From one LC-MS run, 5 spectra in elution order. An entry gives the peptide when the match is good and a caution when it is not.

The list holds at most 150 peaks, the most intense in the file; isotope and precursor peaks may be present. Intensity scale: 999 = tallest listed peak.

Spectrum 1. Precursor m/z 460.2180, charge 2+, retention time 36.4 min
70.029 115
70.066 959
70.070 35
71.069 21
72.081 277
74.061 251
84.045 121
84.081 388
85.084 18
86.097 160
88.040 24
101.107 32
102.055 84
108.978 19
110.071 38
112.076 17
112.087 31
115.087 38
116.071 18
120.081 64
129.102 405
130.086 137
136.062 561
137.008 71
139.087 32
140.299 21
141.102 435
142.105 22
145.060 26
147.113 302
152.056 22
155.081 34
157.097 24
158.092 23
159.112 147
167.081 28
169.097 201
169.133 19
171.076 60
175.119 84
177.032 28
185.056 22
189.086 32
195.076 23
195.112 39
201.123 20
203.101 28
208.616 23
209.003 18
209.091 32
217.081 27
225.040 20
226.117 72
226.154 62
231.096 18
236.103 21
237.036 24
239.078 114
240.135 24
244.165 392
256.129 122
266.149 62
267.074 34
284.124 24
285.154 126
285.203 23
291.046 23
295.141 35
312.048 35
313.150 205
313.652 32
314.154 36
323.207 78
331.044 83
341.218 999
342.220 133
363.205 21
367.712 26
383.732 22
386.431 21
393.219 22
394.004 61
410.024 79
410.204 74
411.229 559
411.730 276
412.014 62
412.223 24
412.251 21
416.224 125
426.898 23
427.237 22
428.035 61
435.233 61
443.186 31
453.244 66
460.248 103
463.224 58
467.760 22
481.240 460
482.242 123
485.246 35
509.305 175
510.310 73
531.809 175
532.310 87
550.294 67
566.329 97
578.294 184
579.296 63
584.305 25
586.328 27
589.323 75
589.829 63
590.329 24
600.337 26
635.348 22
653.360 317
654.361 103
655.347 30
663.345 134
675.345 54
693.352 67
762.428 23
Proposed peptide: S[+79.9663]VSGPAPPK, probability 99%
Taxon: Macaca mulatta | Neutral mass: 918.421 Da | Residues the ladder does not order: S1-V2
Peak annotations:
341.218: y3
70.066: immonium P
411.229: p-H3PO4++
481.240: b6-H3PO4
129.102: y1-H2O
244.165: y2
84.081: immonium K-NH3
653.360: y7
147.113: y1
72.081: immonium V
411.730: p-H3PO4++ 13C
313.150: b4-H3PO4
169.097: b2-H3PO4
578.294: b7-H3PO4
509.305: y5
130.086: y1-NH3
342.220: y3 13C
482.242: b6-H3PO4 13C
256.129: b3-H3PO4
239.078: a2
654.361: y7 13C
566.329: y6
323.207: y3-H2O
410.204: b5-H3PO4
510.310: y5 13C
226.117: internal GPA
579.296: b7-H3PO4 13C
266.149: internal PAP
226.154: y2-H2O
675.345: b8-H3PO4
195.112: internal PP
314.154: b4-H3PO4 13C
267.074: b2
155.081: internal GP
101.107: immonium K
145.060: internal SG
367.712: y8-H2O++
635.348: y7-H2O
412.251: y4
363.205: internal PAPP
71.069: immonium P 13C
85.084: immonium K-NH3 13C

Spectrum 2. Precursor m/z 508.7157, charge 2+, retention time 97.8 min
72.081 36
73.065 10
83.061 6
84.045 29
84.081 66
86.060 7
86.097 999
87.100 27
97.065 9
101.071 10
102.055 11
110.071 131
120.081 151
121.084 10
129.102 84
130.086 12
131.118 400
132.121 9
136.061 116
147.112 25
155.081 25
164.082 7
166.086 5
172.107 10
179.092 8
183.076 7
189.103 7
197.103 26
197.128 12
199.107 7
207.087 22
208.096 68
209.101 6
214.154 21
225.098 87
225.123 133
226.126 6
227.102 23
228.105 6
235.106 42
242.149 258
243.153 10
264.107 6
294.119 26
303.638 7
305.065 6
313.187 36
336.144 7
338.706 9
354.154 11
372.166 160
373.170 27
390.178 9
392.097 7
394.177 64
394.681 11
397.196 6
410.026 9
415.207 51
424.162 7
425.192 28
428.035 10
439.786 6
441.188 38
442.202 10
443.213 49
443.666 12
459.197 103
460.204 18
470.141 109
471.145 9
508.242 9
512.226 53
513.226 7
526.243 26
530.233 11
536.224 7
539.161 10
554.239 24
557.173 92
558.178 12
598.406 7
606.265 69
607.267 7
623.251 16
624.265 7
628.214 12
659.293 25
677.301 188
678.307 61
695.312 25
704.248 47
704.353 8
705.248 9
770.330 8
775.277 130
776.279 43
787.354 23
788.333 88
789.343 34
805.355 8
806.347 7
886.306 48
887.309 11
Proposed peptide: LQAFSHS[+79.9663]F, probability 98%
Neutral mass: 1015.417 Da | Residues the ladder does not order: L1-Q2, H6-S7
Peak annotations:
86.097: immonium L/I
242.149: b2
677.301: y6-H3PO4
372.166: y3-H3PO4
120.081: immonium F
225.123: b2-NH3
110.071: immonium H
775.277: y6
470.141: y3
459.197: y4-H3PO4
557.173: y4
225.098: internal SH
606.265: y5-H3PO4
678.307: y6-H3PO4 13C
886.306: y7-NH3
704.248: y5
776.279: y6 13C
235.106: y2-H3PO4
313.187: b3
84.045: immonium Q-NH3
373.170: y3-H3PO4 13C
87.100: immonium L/I 13C
197.103: internal SH-CO
207.087: internal SH-H2O
214.154: a2
460.204: y4-H3PO4 13C
558.178: y4 13C
887.309: y7-NH3 13C
101.071: immonium Q
121.084: immonium F 13C
243.153: b2 13C
539.161: y4-H2O
471.145: y3 13C
705.248: y5 13C
805.355: y7-H3PO4
392.097: internal SHS[+79.9663]
607.267: y5-H3PO4 13C
303.638: y5-H3PO4++
305.065: internal HS[+79.9663]
226.126: b2-NH3 13C
166.086: y1

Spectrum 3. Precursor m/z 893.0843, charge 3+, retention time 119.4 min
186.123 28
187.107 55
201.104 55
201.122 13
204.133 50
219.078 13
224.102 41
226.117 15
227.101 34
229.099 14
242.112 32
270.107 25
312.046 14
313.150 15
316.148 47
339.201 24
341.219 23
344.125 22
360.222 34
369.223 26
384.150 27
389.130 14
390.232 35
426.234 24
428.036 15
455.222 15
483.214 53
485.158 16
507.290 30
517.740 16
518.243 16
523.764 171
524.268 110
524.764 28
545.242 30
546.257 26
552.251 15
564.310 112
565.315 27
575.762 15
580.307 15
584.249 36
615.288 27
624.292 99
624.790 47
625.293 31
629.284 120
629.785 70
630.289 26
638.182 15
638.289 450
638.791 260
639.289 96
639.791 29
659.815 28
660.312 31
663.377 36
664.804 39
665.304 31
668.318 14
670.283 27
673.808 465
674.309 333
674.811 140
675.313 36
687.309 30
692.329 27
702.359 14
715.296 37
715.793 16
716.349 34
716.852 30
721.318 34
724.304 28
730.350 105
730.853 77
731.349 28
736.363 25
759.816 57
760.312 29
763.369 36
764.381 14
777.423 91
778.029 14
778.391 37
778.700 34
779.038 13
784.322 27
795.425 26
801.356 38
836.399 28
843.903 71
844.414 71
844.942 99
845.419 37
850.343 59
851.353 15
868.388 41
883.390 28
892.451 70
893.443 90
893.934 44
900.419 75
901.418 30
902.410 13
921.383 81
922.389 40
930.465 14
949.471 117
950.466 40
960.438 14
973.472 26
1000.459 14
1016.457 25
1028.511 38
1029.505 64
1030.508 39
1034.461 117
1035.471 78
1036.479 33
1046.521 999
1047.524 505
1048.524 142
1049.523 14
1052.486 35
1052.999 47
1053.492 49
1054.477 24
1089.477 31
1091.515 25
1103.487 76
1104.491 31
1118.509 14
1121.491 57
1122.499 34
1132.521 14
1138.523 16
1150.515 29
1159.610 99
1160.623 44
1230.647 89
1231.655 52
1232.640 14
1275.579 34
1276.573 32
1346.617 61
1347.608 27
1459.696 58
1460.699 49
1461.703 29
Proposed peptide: none found
Neutral mass: 2676.231 Da

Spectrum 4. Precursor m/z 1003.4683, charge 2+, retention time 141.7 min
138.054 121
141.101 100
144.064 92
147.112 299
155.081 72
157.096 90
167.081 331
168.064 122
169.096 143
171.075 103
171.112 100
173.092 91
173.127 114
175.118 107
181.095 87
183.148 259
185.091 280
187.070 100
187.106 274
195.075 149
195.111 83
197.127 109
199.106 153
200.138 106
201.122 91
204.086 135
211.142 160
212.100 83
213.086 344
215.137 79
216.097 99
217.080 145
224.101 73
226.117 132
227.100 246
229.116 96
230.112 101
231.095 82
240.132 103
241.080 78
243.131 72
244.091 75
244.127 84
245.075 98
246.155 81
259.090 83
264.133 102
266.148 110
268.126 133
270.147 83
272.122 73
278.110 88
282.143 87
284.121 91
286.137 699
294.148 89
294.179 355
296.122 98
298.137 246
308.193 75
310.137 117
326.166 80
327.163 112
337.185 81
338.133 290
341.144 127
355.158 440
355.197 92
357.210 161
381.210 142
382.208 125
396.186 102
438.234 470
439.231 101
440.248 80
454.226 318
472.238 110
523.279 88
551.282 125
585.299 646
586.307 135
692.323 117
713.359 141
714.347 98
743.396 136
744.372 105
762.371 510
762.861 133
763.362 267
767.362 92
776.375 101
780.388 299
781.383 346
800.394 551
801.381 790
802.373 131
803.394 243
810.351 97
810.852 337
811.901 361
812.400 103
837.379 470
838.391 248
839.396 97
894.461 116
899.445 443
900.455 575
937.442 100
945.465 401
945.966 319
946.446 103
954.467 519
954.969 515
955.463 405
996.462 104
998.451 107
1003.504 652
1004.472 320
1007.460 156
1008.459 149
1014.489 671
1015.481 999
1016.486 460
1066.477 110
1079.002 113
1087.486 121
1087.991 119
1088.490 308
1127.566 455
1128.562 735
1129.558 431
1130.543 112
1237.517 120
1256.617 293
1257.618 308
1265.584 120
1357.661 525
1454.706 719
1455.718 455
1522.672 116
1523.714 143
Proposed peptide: LGDVS[+79.9663]PTQIDVSQFGSFK as its M+1 isotope, probability 55%; else LGDVSPT[+79.9663]QIDVSQFGSFK as its M+1 isotope, probability 40%
Neutral mass: 2004.922 Da (M+1 peak)
Peak annotations under the best match:
1128.562: y10 13C
286.137: b3
1014.489: y9
585.299: y5
900.455: y8 13C
800.394: y7
438.234: y4
1127.566: y10
899.445: y8
1129.558: y10 13C2
294.179: y2
810.852: y14++
454.226: b5-H3PO4
780.388: b8-H3PO4
147.112: y1
381.210: y3
713.359: y6
586.307: y5 13C
268.126: b3-H2O
551.282: b6-H3PO4
327.163: internal PTQ
996.462: y9-H2O
171.112: b2
440.248: internal PTQI
272.122: internal GDV

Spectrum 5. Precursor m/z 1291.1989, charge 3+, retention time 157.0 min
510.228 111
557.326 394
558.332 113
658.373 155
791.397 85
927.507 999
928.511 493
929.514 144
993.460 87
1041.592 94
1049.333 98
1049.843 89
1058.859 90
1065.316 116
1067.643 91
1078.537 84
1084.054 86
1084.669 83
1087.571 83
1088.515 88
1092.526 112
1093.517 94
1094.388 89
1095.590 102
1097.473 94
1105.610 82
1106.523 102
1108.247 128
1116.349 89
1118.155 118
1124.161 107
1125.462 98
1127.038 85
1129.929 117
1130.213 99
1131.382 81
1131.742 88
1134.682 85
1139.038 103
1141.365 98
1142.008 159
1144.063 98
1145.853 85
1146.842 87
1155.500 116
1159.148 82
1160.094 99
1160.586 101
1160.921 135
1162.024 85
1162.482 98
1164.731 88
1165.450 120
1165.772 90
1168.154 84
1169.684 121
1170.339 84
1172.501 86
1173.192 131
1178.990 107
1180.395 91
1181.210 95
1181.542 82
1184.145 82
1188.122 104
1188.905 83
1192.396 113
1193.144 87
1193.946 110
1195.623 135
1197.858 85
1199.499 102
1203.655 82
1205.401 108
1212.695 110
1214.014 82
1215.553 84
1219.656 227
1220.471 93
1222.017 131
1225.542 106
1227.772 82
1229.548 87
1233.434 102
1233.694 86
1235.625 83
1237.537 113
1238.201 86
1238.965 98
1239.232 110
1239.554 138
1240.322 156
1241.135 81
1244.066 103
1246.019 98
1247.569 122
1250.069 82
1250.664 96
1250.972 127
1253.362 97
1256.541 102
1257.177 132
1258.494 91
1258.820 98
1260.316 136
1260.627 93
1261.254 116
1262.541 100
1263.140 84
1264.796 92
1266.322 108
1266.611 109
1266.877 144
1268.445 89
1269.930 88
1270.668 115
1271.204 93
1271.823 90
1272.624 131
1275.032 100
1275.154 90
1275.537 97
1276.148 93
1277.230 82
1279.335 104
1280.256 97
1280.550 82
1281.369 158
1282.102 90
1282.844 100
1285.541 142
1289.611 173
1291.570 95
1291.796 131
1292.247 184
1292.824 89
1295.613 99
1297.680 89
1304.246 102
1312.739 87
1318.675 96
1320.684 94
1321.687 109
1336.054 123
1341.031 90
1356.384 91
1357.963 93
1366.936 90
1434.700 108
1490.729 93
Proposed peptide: GHDLSPLASDILTNT[+79.9663]S[+79.9663]GS[+79.9663]MDEGDDYLPATTPALEK, probability 35%; else GHDLSPLASDILT[+79.9663]NTS[+79.9663]GS[+79.9663]MDEGDDYLPATTPALEK, probability 15%; else GHDLSPLASDILT[+79.9663]NT[+79.9663]S[+79.9663]GSMDEGDDYLPATTPALEK, probability 10%; else GHDLSPLASDILT[+79.9663]NT[+79.9663]SGS[+79.9663]MDEGDDYLPATTPALEK, probability 10%
Neutral mass: 3870.575 Da
Peak annotations under the best match:
927.507: y9
928.511: y9 13C
557.326: y5
658.373: y6
929.514: y9 13C2
558.332: y5 13C
510.228: b5
1321.687: b13 13C
1434.700: b14
1318.675: y12
1320.684: b13
1490.729: y14
1268.445: b23-H2O++
993.460: b10
791.397: b8
1203.655: y11

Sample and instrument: The study covers Macaca mulatta and Rattus norvegicus. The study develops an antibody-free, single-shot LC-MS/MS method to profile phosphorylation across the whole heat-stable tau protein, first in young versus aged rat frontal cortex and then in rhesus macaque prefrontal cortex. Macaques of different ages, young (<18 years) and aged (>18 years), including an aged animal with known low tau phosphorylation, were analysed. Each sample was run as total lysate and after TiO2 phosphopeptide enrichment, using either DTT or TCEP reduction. The peptides come from proteins digested with trypsin. Instrument used: Q Exactive.